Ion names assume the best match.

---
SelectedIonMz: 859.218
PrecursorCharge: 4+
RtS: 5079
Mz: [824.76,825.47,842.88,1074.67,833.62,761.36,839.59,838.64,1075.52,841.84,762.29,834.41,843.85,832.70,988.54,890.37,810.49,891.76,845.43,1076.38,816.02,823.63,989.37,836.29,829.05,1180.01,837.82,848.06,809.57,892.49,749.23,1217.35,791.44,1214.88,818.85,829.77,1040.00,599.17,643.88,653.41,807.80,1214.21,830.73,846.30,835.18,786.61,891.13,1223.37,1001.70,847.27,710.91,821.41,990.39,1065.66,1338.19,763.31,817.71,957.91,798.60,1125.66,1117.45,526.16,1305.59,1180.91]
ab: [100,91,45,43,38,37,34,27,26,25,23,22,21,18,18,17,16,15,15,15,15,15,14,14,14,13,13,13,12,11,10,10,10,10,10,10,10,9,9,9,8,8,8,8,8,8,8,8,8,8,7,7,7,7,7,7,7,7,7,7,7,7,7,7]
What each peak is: -
Top candidate: no reliable match

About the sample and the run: Sample details: material: liver. The proteins had been digested by trypsin. How were the ions fragmented? By CID. Fragment tolerance: 0.5 m/z.